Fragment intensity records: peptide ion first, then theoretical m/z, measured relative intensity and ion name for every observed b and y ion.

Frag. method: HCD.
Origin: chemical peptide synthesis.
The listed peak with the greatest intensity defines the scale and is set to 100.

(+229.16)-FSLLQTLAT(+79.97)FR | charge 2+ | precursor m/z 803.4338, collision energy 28
175.119	34	y1
322.187	100	y2
377.239	13	b1
464.271	5	b2
577.355	12	b3
690.439	20	b4
818.497	10	b5
919.545	10	b6
1032.629	14	b7
1103.666	10	b8

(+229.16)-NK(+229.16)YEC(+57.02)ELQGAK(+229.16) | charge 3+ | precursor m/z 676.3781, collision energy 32
224.160	1	y2^2
316.700	2	y4^2
344.213	4	b1
351.239	8	b2^2
373.242	1	y5^2
376.276	22	y1
432.771	8	b3^2
447.313	13	y2
497.292	34	b4^2
504.334	74	y3
577.307	20	b5^2
632.393	45	y4
641.829	100	b6^2
698.371	61	b7^2
701.471	3	b2
745.477	25	y5
762.400	57	b8^2
790.911	19	b9^2
826.429	11	b10^2
842.461	7	y10^2
864.534	2	b3
874.520	7	y6
993.577	4	b4
1034.550	13	y7
1153.608	1	b5
1163.593	4	y8
1282.650	8	b6
1326.656	3	y9
1395.734	7	b7
1523.793	2	b8

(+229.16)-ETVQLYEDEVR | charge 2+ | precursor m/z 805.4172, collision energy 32
175.119	70	y1
274.187	100	y2
359.213	51	b1
403.230	85	y3
460.260	40	b2
518.257	31	y4
647.299	9	y5
687.387	86	b4
800.472	74	b5
810.363	22	y6
923.447	22	y7
1051.505	16	y8
1092.578	23	b7
1150.574	26	y9
1207.604	63	b8
1251.622	49	y10
1336.647	40	b9
1435.715	20	b10

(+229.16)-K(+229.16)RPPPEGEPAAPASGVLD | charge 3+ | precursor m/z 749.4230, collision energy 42
134.045	2	y1
247.129	20	y2
372.268	3	b2^2
469.321	2	b4^2
517.847	2	b5^2
582.369	20	b6^2
587.428	7	b1
610.879	12	b7^2
675.401	77	b8^2
723.927	43	b9^2
743.529	15	b2
759.446	100	b10^2
794.964	87	b11^2
843.491	6	b12^2
879.009	9	b13^2
922.525	6	b14^2
951.036	9	b15^2
1163.730	3	b6
1220.752	1	b7
1349.794	6	b8
1588.921	3	b11

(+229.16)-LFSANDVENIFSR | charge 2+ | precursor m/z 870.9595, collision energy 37
175.119	39	y1
262.151	11	y2
343.254	100	b1
409.219	15	y3
490.323	43	b2
522.303	9	y4
577.355	26	b3
636.346	36	y5
648.392	16	b4
762.435	11	b5
765.389	8	y6
864.457	59	y7
877.462	61	b6
976.530	14	b7
979.484	7	y8
1093.527	9	y9
1105.573	16	b8
1164.564	11	y10
1219.616	19	b9
1251.596	23	y11
1332.700	5	b10
1398.665	36	y12
1479.768	1	b11
1566.800	6	b12

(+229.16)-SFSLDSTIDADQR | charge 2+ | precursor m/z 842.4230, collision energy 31
175.119	13	y1
303.178	100	y2
317.202	11	b1
418.204	1	y3
464.271	7	b2
489.242	27	y4
551.303	9	b3
604.269	3	y5
664.387	6	b4
717.353	1	y6
779.414	27	b5
818.400	2	y7
866.446	5	b6
905.432	17	y8
967.493	7	b7
1020.459	3	y9
1080.578	3	b8
1133.543	2	y10
1195.604	15	b9
1220.575	4	y11
1266.641	2	b10
1367.644	3	y12
1381.668	19	b11
1509.727	2	b12

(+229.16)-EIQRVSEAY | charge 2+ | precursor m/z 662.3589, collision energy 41
182.081	66	y1
253.118	24	y2
359.213	83	b1
378.732	35	b4^2
428.266	4	b5^2
471.782	14	b6^2
472.297	100	b2
536.303	54	b7^2
571.822	21	b8^2
600.355	66	b3
724.362	14	y6
756.457	6	b4
852.421	14	y7
965.505	45	y8
1071.600	5	b7

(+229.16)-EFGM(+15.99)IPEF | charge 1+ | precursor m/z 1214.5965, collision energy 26
359.213	8	b1
392.182	7	y3
505.266	2	y4
506.281	9	b2
563.303	6	b3
710.338	42	b4
823.422	100	b5
920.475	2	b6
1049.517	13	b7

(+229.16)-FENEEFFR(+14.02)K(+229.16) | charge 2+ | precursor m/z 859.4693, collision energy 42
376.276	100	y1
377.239	42	b1
420.768	4	y4^2
485.290	3	y5^2
506.281	43	b2
546.393	4	y2
606.832	2	y7^2
620.324	22	b3
693.461	3	y3
749.367	29	b4
840.529	10	y4
878.409	41	b5
969.572	7	y5
1025.478	18	b6
1098.615	4	y6
1172.546	10	b7
1212.657	9	y7
1341.700	7	y8

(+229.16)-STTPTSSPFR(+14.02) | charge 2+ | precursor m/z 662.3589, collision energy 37
189.135	100	y1
317.202	52	b1
336.203	6	y2
403.214	11	y7^2
418.250	45	b2
433.256	17	y3
453.738	1	y8^2
504.261	1	y9^2
519.298	85	b3
607.320	8	y5
708.367	5	y6
717.398	19	b5
804.430	22	b6
805.420	55	y7
891.462	36	b7
906.468	12	y8
1007.516	17	y9
1135.583	9	b9

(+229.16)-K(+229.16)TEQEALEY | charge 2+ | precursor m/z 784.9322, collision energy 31
182.081	2	y1
311.124	2	y2
473.292	8	b4^2
537.813	57	b5^2
573.332	100	b6^2
587.428	4	b1
629.874	63	b7^2
688.476	1	b2
694.395	70	b8^2
817.518	4	b3
945.577	4	b4
1074.620	10	b5
1145.657	12	b6
1258.741	5	b7
1387.783	1	b8

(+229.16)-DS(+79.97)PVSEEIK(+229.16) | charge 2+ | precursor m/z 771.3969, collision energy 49
345.197	100	b1
376.276	45	y1
467.276	5	y6^2
489.360	14	y2
512.195	2	b2
618.402	7	y3
747.445	2	y4
834.477	5	y5
933.545	1	y6
1030.598	1	y7